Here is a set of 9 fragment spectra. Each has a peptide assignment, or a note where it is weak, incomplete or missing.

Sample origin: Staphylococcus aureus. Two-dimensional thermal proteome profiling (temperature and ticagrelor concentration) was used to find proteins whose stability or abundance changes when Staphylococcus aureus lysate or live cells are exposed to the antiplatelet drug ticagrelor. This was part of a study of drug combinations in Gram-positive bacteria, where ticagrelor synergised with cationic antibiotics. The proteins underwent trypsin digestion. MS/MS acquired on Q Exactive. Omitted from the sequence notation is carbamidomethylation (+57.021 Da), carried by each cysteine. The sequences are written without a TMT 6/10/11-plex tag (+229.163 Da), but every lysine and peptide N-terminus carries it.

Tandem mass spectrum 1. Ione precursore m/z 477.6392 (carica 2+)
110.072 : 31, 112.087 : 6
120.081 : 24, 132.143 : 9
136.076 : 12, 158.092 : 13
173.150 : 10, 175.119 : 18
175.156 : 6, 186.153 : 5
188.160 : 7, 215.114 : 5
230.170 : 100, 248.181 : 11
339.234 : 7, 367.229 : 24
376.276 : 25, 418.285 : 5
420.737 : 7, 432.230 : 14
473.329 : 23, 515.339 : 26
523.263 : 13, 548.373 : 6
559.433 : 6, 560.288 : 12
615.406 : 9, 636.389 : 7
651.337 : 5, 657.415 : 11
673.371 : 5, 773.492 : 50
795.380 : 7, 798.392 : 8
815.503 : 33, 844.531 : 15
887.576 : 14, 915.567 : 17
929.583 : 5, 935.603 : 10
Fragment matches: none
Proposed sequence: not identified

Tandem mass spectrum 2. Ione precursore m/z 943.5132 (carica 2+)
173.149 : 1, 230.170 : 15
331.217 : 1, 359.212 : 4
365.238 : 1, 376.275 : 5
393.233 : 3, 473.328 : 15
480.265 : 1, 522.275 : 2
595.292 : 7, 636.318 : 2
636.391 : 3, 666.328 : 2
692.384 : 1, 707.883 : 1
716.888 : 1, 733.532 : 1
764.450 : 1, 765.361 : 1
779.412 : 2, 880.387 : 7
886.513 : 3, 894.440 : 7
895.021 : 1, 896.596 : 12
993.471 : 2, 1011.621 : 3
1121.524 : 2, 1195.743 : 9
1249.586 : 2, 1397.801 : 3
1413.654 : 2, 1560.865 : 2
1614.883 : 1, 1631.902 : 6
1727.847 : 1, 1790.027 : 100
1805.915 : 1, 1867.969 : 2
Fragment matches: none
Proposed sequence: unknown

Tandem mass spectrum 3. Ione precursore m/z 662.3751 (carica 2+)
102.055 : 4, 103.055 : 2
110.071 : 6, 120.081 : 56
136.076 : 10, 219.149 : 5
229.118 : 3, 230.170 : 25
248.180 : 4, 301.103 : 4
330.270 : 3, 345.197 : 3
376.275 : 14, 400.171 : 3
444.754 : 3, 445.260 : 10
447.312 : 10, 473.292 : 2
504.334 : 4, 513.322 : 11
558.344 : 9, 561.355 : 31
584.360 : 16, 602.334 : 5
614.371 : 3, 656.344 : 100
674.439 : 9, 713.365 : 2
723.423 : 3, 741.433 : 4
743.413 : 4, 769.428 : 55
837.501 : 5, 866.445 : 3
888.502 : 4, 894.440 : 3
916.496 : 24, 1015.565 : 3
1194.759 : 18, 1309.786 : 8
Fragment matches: none
Proposed sequence: not identified

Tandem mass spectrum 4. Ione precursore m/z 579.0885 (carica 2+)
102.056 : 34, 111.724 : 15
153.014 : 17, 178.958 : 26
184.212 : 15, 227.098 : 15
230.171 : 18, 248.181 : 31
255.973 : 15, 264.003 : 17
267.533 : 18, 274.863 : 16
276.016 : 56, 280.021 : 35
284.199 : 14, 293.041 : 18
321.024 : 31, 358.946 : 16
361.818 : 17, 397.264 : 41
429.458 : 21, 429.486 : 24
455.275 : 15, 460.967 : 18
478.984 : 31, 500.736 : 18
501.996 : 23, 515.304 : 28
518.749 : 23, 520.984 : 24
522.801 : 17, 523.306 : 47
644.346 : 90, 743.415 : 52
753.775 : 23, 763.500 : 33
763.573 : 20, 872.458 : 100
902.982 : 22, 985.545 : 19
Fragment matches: none
Proposed sequence: unassigned

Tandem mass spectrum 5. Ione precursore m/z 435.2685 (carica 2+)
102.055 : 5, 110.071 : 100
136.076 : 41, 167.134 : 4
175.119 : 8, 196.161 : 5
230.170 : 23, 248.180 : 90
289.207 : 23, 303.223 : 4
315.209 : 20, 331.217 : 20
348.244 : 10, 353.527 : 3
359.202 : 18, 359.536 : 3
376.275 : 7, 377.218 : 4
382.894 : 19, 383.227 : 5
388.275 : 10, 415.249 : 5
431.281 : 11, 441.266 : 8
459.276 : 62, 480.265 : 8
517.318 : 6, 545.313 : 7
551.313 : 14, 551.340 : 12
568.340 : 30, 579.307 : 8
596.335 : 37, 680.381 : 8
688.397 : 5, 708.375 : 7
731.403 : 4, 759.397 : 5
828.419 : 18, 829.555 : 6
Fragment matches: none
Proposed sequence: unassigned

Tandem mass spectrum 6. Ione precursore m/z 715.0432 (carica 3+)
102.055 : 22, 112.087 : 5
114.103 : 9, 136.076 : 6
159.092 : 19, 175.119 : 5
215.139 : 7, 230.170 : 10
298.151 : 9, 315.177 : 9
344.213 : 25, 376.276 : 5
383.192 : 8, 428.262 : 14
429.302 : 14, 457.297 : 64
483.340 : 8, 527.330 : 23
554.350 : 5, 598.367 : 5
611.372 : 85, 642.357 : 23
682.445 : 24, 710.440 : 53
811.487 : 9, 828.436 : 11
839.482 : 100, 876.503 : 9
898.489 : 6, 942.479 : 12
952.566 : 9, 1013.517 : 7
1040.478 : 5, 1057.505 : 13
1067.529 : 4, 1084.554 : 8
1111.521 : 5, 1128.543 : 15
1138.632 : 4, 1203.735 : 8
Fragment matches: {"175.119": "y1 +R", "344.213": "b1 +N", "457.297": "b2 +L", "554.350": "b3 +P", "611.372": "b4 +G", "710.440": "b5 +V", "839.482": "b6 +E", "952.566": "b7 +I", "1138.632": "b9 +AD", "315.177": "y3-CH4SO", "428.262": "y4-CH4SO", "527.330": "y5-CH4SO", "429.302": "a2", "682.445": "a5", "811.487": "a6", "383.192": "internal PGVE", "102.055": "immonium E", "112.087": "immonium R-NH3", "159.092": "immonium W", "230.170": "whole tag"}
Proposed sequence: NLPGVEIADNWNVLGM(ox)R
Reliability: 90%
Modifications: oxidation on M16 | Chemical formula: C91[13C]4H152N25[15N]O28S | Precursor error: -0.8 ppm | Protein: Acyl-CoA dehydrogenase (hsaA, A0A380DUA7) | Taxon: Staphylococcus aureus

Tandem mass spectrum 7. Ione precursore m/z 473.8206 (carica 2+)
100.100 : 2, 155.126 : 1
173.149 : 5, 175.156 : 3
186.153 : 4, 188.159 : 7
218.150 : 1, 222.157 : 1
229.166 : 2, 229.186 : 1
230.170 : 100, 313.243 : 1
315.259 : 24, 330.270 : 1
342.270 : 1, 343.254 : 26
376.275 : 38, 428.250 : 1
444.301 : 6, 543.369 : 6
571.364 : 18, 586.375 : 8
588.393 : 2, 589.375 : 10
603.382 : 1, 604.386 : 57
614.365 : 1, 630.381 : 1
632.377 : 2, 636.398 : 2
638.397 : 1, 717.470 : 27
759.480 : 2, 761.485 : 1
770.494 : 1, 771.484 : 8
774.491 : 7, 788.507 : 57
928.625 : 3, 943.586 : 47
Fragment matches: none
Proposed sequence: not identified

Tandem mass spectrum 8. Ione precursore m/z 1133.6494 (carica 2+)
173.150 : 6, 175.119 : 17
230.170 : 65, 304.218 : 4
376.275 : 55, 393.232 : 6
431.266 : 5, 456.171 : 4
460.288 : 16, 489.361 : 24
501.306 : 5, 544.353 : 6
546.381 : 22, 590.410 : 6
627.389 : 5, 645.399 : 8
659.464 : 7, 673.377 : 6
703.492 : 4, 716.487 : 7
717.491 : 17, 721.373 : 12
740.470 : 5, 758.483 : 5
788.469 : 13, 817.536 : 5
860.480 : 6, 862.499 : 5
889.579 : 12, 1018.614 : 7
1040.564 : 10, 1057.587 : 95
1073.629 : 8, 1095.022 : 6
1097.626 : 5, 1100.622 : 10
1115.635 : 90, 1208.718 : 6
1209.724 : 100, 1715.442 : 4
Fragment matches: none
Proposed sequence: no peptide assigned

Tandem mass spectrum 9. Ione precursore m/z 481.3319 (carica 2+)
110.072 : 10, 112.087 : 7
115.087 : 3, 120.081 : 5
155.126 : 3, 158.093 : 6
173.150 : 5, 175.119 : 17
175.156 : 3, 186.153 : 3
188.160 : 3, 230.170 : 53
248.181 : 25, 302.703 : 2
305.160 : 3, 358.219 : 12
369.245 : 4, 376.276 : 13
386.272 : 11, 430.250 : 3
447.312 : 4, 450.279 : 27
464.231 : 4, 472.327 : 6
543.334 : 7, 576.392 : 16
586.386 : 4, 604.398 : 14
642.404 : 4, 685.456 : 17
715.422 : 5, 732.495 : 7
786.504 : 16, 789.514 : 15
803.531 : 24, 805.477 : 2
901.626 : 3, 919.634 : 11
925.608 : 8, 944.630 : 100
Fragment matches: none
Proposed sequence: no peptide assigned